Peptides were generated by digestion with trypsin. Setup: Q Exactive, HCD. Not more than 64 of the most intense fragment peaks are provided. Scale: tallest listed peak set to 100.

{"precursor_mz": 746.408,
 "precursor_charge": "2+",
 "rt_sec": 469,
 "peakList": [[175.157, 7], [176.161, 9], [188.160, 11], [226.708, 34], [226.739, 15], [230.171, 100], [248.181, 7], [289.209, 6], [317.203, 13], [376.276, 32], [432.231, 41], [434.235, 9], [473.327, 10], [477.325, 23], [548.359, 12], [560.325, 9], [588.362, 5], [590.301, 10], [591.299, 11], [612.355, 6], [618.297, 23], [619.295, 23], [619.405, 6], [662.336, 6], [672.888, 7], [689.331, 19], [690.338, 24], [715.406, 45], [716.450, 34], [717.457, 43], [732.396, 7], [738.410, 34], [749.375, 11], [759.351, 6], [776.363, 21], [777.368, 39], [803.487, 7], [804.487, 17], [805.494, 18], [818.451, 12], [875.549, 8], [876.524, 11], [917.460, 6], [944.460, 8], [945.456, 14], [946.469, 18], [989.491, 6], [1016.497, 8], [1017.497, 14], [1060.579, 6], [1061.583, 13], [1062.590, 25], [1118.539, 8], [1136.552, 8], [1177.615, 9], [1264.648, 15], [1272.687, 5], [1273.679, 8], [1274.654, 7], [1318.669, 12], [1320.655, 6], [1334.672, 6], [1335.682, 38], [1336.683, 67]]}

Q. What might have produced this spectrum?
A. (+229.16)-SDGEASPAATK(+229.16) (fairly confident, 90%)

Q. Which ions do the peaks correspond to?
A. cleaved tag 230.171, a1 289.209, b1 317.203, y1 376.276, b2 432.231, y2 477.325, y3 548.359, a4 590.301, b4 618.297, y4 619.405, b5 689.331, y5 716.450, b6 776.363, y6 803.487, b8 944.460, y9 1060.579

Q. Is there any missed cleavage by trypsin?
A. Missed cleavages: none.

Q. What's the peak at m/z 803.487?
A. The ion y6 gives the peak at m/z 803.487; it corresponds to the last 6 residues (SPAATK), charge 1+.

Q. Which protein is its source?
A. NAD(P)H-quinone oxidoreductase subunit O, chloroplastic (ndhO, Q9S829), residues 52 to 62; the same sequence is also encoded elsewhere (other genes: 2).

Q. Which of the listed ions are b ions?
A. b1, b2, b4, b5, b6 and b8.